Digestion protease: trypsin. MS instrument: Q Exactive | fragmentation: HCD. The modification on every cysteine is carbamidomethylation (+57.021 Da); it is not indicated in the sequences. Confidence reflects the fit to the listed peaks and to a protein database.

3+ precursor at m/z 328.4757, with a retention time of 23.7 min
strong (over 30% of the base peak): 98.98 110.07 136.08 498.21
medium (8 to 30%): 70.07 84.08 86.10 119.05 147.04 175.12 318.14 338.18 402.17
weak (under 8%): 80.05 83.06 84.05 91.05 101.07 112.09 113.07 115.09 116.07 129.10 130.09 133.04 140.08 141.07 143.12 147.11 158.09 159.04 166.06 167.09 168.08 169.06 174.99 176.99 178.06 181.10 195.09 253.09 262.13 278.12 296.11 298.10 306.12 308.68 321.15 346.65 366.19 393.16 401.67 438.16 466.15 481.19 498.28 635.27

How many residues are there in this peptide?
The peptide is 7 residues long.

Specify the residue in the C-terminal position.
That is arginine (R).

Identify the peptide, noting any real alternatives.
YQGHCYR
How sure: 0.99

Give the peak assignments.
{"immonium Q-NH3": 84.05, "immonium Q": 101.07, "immonium H": 110.07, "immonium R-NH3": 112.09, "immonium C(cam)": 133.04, "immonium Y": 136.08, "y1-NH3": 158.09, "int. GH-CO": 167.09, "y1": 175.12, "int. GH": 195.09, "int. HC": 298.10, "y4++": 318.14, "a3": 321.15, "y2": 338.18, "y5++": 346.65, "y6-NH3++": 402.17, "y3-NH3": 481.19, "y3": 498.21, "y4": 635.27}

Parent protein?
Aggrecan core protein (ACAN, P16112), residues 2327 to 2333.

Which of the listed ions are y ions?
y1, y2, y3, y4 and y5.